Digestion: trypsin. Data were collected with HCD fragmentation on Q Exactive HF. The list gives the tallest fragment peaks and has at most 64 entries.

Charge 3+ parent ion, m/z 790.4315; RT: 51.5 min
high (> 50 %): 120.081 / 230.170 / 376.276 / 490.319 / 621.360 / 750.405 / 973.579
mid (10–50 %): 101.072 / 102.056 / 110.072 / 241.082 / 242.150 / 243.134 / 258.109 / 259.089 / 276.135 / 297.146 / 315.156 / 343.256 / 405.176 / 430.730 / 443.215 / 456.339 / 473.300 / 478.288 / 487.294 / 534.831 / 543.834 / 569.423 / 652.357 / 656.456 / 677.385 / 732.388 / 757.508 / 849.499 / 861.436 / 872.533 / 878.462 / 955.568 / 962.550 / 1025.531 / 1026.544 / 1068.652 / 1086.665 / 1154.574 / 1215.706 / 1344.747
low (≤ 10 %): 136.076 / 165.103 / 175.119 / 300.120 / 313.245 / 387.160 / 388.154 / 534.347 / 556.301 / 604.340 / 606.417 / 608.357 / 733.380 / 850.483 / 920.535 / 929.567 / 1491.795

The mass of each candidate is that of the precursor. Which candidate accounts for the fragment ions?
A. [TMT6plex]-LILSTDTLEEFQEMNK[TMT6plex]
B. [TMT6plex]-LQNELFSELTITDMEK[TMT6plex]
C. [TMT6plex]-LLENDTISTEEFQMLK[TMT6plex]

Best fit: A

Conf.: confident
Peaks accounted for: 101.072 imm Q; 102.056 imm E; 120.081 imm F; 230.170 whole tag; 243.134 internal-LE; 258.109 internal-QE; 276.135 internal-FQ; 343.256 b1; 376.276 y1; 405.176 internal-EFQ; 430.730 y5-H2O^2; 456.339 b2; 490.319 y2; 569.423 b3; 604.340 y3-NH3; 621.360 y3; 656.456 b4; 732.388 y4-H2O; 733.380 y4-NH3; 750.405 y4; 757.508 b5; 861.436 y5-NH3; 872.533 b6; 878.462 y5; 955.568 b7-H2O; 973.579 b7; 1025.531 y6; 1068.652 b8-H2O; 1086.665 b8; 1154.574 y7; 1215.706 b9; 1344.747 b10